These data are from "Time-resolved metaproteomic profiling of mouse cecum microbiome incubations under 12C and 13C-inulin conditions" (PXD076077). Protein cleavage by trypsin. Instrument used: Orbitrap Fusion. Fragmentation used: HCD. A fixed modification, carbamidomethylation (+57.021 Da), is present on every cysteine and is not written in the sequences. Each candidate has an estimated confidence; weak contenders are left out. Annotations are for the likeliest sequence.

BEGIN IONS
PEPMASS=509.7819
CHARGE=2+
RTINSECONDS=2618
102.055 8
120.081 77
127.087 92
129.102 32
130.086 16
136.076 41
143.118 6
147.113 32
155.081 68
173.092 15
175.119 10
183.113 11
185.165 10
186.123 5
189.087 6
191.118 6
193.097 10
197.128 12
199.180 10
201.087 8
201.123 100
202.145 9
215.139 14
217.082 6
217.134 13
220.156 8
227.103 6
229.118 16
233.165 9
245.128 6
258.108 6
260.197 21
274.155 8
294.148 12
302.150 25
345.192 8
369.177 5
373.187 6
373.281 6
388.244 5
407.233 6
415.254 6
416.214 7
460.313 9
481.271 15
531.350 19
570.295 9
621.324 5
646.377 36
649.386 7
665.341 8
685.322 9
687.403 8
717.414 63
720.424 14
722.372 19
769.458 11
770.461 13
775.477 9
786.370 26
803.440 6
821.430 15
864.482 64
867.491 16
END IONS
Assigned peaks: 147.11 [y1 +K] | 260.20 [y2 +L] | 373.28 [y3 +L] | 460.31 [y4 +S] | 531.35 [y5 +A] | 646.38 [y6 +D] | 717.41 [y7 +A] | 864.48 [y8 +F] | 481.27 [y9²⁺ +P] | 155.08 [b2 +GP] | 302.15 [b3 +F] | 373.19 [b4 +A] | 129.10 [y1-H2O] | 130.09 [y1-NH3] | 127.09 [a2] | 274.16 [a3] | 345.19 [a4] | 183.11 [SL-H2O internal] | 201.12 [SL internal] | 217.13 [PF-CO internal] | 245.13 [PF internal] | 258.11 [ADA internal] | 120.08 [Imm-F]
Putative peptide: GPFADASLLK
P(correct): 75%
Competing matches: GPFADASILK (prob. 20%)
The sequence fits with Ile and with Leu.
Measured neutral mass: 1017.549 Da